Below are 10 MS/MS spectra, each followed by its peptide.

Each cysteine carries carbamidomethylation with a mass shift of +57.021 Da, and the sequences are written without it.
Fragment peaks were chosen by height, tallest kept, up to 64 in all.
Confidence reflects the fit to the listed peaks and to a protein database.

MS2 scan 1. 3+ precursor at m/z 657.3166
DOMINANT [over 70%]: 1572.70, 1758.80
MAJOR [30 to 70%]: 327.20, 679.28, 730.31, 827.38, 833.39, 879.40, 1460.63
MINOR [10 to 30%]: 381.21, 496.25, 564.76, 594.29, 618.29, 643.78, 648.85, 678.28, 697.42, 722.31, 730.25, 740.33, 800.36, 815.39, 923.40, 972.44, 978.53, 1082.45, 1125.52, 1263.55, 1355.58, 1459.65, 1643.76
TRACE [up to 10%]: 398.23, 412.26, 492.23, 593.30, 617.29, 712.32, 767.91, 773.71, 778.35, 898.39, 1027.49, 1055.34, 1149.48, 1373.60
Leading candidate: LVNALSEDTGHSSYPSHR
Match confidence: fairly confident, 90%
Close rivals: none close
Mods: none
Error: -0.5 ppm
Matched intensity: 49%
Precursor neutral mass: 1968.928 Da
Peak identities:
496.25,y4
833.39,y7
564.76,y10++
1459.65,y13
730.31,y13++
1572.70,y14
1643.76,y15
879.40,y16++
327.20,b3
398.23,b4
815.39,y7-H2O
1355.58,y12-NH3
678.28,y12-NH3++
778.35,y14-NH3++
381.21,b4-NH3

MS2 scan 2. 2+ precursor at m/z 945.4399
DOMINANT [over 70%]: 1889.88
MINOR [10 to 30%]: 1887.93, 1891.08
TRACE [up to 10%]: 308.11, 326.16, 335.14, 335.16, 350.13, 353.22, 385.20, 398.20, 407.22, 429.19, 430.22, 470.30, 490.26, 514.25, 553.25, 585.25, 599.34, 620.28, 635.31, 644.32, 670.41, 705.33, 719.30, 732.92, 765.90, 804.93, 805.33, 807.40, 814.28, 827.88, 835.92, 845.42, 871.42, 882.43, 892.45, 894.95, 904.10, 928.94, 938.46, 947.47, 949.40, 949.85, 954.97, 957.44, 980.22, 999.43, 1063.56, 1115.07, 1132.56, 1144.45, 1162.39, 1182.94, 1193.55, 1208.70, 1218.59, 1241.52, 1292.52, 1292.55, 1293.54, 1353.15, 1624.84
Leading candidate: LKVEEPGMGAEEAVDCR
Match confidence: fairly confident, 90%
Close rivals: none close
Mods: only the fixed ones
Error: -0.3 ppm
Matched intensity: 5%
Precursor neutral mass: 1888.865 Da
Peak identities:
620.28,y5
949.40,y8
470.30,b4
599.34,b5

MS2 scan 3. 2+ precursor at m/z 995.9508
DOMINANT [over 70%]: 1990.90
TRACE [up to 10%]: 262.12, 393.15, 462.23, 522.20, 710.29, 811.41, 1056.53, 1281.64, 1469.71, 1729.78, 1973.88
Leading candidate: NFMESTPEPRPNEWEK
Match confidence: fairly confident, 90%
Close rivals: none close
Mods: none
Error: -1.0 ppm
Matched intensity: 91%
Precursor neutral mass: 1989.887 Da
Peak identities:
462.23,y3
1469.71,y12
1729.78,y14
262.12,b2
522.20,b4
710.29,b6
1990.90,precursor

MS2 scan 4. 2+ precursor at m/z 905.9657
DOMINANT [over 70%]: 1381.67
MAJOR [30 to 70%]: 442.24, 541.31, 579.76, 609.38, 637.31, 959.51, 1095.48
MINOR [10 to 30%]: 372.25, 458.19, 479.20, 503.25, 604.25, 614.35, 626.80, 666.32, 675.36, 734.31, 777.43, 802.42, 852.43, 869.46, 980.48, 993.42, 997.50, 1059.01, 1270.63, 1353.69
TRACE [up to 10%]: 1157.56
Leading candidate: IWLQLCGAQEAVHSAK
Match confidence: fairly confident, 90%
Close rivals: none close
Mods: only the fixed ones
Error: -1.5 ppm
Matched intensity: 25%
Precursor neutral mass: 1809.917 Da
Peak identities:
442.24,y4
869.46,y8
997.50,y10
541.31,b4
1270.63,b11
852.43,y8-NH3
980.48,y10-NH3
626.80,y12-H2O++

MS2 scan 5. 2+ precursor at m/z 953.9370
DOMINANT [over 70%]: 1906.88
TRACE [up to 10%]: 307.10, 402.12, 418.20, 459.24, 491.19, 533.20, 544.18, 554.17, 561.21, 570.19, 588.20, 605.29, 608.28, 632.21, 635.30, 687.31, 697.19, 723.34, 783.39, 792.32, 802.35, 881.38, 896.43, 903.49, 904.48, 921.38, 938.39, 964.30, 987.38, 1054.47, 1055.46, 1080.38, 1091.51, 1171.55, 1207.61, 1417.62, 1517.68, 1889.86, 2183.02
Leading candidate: DNDGWLTSDPRKQCSK
Match confidence: fairly confident, 90%
Close rivals: none close
Mods: only the fixed ones
Error: -2.3 ppm
Matched intensity: 68%
Precursor neutral mass: 1905.859 Da
Peak identities:
903.49,y7
896.43,y15++
402.12,b4
588.20,b5
802.35,b7
570.19,b5-H2O
987.38,b9-NH3
1906.88,precursor

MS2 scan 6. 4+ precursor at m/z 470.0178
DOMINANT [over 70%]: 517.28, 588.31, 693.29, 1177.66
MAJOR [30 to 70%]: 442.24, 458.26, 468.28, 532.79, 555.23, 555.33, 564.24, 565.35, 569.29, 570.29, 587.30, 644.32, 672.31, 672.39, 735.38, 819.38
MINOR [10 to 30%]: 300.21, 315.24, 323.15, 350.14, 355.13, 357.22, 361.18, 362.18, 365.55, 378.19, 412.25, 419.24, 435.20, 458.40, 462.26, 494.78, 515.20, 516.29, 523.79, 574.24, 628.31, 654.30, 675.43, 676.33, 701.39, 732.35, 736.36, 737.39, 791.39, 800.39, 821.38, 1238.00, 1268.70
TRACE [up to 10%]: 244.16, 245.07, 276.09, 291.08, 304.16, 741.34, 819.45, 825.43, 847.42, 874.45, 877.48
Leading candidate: KTLDEILENQKPALHK
Match confidence: fairly confident, 90%
Close rivals: none close
Mods: none
Error: +0.2 ppm
Matched intensity: 27%
Precursor neutral mass: 1876.042 Da
Peak identities:
565.35,y5
468.28,y8++
532.79,y9++
1177.66,y10
458.26,b4
587.30,b5
523.79,y9-H2O++
701.39,y12-H2O++
569.29,b5-H2O
315.24,a3
419.24,int(PALH)

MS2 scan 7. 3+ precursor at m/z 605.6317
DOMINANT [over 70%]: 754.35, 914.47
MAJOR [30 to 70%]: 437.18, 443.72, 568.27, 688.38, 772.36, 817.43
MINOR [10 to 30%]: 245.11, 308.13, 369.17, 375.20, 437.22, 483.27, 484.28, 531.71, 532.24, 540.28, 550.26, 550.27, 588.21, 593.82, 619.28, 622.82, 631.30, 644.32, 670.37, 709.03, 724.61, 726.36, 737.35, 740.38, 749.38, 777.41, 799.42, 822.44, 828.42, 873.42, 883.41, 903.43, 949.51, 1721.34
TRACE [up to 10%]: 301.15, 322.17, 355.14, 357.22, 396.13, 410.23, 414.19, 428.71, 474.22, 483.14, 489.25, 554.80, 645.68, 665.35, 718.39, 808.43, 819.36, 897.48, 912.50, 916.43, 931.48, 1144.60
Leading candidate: EHSTLWFPEGFSLHK
Match confidence: fairly confident, 90%
Close rivals: none close
Mods: none
Error: -3.0 ppm
Matched intensity: 44%
Precursor neutral mass: 1813.873 Da
Peak identities:
484.28,y4
688.38,y6
817.43,y7
914.47,y8
568.27,b5
754.35,b6
670.37,y6-H2O
799.42,y7-H2O
437.18,b4-H2O
550.27,b5-H2O
883.41,b7-H2O
726.36,a6

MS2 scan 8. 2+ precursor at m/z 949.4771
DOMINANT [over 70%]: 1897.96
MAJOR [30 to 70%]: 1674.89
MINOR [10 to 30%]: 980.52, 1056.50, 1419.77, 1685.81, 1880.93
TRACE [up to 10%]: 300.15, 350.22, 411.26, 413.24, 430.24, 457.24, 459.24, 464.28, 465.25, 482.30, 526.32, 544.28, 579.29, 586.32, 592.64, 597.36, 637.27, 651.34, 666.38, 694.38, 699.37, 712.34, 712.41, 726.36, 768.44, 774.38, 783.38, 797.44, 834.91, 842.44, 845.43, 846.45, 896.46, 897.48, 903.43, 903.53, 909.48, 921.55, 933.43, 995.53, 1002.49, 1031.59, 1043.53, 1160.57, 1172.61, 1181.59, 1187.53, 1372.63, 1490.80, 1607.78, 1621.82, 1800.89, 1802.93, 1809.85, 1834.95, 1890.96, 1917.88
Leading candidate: VAELLANMPDPTQDEVR
Match confidence: fairly confident, 90%
Close rivals: none close
Mods: none
Error: +7.6 ppm
Matched intensity: 11%
Precursor neutral mass: 1896.940 Da
Peak identities:
1056.50,y9
1187.53,y10
1372.63,y12
300.15,b3
413.24,b4
526.32,b5
597.36,b6
842.44,b8
694.38,b7-NH3

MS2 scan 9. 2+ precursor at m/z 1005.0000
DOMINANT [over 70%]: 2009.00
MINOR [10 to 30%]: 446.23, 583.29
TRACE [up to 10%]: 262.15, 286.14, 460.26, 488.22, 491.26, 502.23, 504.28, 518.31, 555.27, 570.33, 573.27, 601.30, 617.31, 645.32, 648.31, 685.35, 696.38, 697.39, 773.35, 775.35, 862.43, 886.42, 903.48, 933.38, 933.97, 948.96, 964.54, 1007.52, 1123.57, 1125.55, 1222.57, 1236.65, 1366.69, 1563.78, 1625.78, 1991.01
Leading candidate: LGDVGMAELCPGLLHPSSR
Match confidence: fairly confident, 90%
Close rivals: none close
Mods: only the fixed ones
Error: -0.8 ppm
Matched intensity: 82%
Precursor neutral mass: 2007.985 Da
Peak identities:
262.15,y2
446.23,y4
583.29,y5
696.38,y6
1123.57,y10
1236.65,y11
862.43,y16++
286.14,b3
573.27,b6
773.35,b8
886.42,b9
1563.78,b15
555.27,b6-H2O
2009.00,precursor
518.31,int(PGLLH)

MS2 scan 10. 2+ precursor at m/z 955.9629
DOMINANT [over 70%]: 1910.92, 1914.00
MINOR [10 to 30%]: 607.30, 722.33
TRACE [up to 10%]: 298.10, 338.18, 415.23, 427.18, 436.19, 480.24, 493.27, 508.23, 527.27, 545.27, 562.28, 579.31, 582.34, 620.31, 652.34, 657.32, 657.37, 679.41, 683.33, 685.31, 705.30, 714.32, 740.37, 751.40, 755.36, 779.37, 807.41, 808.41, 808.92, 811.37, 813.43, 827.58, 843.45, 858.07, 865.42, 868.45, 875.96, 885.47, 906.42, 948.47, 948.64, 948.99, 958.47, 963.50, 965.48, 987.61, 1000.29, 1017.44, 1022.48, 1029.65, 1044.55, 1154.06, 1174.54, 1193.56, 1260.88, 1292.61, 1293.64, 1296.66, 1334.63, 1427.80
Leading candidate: CHPLVDPEPFVALCEK
Match confidence: confident, 99%
Close rivals: none close
Mods: only the fixed ones
Error: +2.4 ppm
Matched intensity: 45%
Precursor neutral mass: 1909.911 Da
Peak identities:
436.19,y3
620.31,y5
963.50,y8
807.41,y14++
875.96,y15++
298.10,b2
508.23,b4
607.30,b5
722.33,b6
1174.54,b10-H2O
480.24,a4
579.31,a5
1910.92,precursor

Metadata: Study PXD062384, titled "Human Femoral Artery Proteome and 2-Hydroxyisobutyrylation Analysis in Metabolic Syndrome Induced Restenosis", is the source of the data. The analysed material came from Homo sapiens. The protease here was trypsin. MS used: timsTOF Pro. Peaks come from MaxQuant's processed lists, in which most multiply charged fragments are given as 1+.